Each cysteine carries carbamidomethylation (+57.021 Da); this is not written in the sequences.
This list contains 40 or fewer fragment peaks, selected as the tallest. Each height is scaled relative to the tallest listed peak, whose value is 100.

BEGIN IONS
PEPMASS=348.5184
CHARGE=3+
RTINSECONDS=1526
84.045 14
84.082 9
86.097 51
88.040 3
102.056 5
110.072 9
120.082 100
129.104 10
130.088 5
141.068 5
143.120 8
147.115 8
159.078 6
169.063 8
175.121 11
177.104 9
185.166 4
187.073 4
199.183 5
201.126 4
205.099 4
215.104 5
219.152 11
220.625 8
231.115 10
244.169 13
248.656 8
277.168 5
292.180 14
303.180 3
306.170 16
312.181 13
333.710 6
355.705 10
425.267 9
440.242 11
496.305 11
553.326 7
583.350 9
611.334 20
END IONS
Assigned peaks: immonium F (120.082), immonium L/I (86.097), y5 (611.334), y5^2 (306.170), immonium E-18 (84.045), y2 (312.181), y4 (496.305), y1 (175.121), y6^2 (355.705), y3 (425.267), GF-28 internal (177.104), immonium H (110.072), y4^2 (248.656), b2-18 (169.063), a2 (159.078), a1 (102.056), VD internal (215.104), b2 (187.073), GF internal (205.099), immonium D (88.040)
Peptide candidates:
#1 EGFVDALHR | 99%
PTMs: none; Formula: C46H70N14O14; Mass error: +13.2 ppm; Matched intensity: 67%; Source protein: Far upstream element-binding protein 3 (FUBP3, Q96I24); Protein positions: 17-25; Precursor neutral mass: 1042.533 Da; Residues whose order the peaks leave open: E1-G2

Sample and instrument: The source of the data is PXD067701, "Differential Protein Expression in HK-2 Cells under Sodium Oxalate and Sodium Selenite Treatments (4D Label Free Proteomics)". Derived from Homo sapiens. Sample details: strain: HK-2; material: cells. Digestion of the proteins employed trypsin. Precursors were fragmented using HCD; instrument: Q Exactive.